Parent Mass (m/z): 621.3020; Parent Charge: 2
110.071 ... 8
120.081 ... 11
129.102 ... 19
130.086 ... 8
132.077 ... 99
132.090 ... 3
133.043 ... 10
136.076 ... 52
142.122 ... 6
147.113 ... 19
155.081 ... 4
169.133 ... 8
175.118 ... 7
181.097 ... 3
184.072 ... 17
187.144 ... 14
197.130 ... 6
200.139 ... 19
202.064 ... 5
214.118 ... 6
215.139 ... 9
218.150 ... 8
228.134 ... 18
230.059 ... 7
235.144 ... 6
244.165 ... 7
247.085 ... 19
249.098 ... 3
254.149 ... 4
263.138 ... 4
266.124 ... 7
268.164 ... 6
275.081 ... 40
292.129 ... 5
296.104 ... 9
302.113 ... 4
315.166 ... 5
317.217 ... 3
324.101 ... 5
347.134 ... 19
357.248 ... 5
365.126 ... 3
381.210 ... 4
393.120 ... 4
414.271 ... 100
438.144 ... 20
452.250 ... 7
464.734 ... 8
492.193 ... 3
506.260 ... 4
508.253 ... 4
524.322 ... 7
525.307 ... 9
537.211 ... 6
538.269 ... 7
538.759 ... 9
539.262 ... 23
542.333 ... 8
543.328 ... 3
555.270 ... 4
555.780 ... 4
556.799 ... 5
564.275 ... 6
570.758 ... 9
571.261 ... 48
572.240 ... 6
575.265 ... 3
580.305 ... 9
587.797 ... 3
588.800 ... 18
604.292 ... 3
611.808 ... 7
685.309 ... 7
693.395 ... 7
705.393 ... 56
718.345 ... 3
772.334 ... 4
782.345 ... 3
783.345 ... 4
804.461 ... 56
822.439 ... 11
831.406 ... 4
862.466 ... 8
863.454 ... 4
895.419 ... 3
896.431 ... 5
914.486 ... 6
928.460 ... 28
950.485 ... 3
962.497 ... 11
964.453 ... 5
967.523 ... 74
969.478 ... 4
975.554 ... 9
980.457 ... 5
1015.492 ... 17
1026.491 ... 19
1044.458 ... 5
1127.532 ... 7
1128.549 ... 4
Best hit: (cam)-GC(cam)YVYQPGLK
Probability: 85%
Not ruled out: none close
Mods: carbamidomethylation on the N-terminus and carbamidomethylation on C2
Molecular formula: C56H84N14O16S
Precursor mass error: -1.3 ppm
Matched intensity: 41%
What each peak is:
414.271 y_4
967.523 y_8
705.393 y_6
804.461 y_7
136.076 imm Y
275.081 b_2
438.144 b_3
147.113 y_1
247.085 a_2
129.102 y_1-H2O
133.043 imm C(cam)
525.307 y_5-NH3
130.086 y_1-NH3
542.333 y_5
268.164 internal-PGL
537.211 b_4
317.217 y_3

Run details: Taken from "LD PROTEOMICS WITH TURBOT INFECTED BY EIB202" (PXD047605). Source organism: Scophthalmus maximus. Sample conditions: material: liver lipid droplets; time: 48 hours post-injection; treatment: PBS injection (control). The proteins were cleaved with trypsin. Spectra were recorded on Q Exactive HF using HCD fragmentation.